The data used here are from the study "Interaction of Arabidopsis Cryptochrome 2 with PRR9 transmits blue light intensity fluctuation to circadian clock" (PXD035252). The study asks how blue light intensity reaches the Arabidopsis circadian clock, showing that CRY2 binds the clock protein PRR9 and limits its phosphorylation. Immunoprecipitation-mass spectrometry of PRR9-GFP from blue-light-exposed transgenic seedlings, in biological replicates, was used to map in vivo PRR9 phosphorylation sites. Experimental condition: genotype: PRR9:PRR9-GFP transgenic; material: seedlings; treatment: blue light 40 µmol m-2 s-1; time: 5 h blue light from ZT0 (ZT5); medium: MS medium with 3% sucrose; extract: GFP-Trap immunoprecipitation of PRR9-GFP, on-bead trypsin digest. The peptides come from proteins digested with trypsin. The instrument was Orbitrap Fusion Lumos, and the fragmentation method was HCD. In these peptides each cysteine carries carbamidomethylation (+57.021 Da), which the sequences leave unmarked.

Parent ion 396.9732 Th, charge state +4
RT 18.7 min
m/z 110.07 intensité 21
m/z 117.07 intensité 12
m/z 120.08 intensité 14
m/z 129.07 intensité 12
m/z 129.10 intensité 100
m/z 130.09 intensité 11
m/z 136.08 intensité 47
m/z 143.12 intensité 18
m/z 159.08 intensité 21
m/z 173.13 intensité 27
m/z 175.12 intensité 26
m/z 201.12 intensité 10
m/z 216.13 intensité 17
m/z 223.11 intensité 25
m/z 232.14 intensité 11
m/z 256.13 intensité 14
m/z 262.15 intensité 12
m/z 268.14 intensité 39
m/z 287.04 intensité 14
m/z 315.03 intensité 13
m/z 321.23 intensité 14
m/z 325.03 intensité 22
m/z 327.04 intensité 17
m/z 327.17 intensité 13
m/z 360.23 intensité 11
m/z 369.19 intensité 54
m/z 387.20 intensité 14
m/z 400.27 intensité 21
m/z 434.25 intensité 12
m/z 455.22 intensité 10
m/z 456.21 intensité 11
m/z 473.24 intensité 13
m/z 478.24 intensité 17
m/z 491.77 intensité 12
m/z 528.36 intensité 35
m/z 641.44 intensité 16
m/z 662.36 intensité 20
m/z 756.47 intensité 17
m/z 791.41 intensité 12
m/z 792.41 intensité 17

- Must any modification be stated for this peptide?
  No modification to report.

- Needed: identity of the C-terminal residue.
  That is lysine (K).

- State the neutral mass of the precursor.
  Multiplying (m/z − 1.00728) by 4 gives a neutral mass of 1583.864 Da.

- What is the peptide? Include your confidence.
  SKEQINEDIKRPK (confidence 0.99)

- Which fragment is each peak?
  400.27 → y3 +RPK
528.36 → y4 +K
641.44 → y5 +I
321.23 → y5(2+)
756.47 → y6 +D
216.13 → b2 +SK
473.24 → b4 +EQ
129.10 → y1-18
130.09 → y1-17
434.25 → y7-18(2+)
491.77 → y8-17(2+)
327.17 → b3-18
455.22 → b4-18
456.21 → b4-17

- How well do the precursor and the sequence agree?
  The theoretical value, m/z 396.9731, yields a relative error of +0.4 ppm.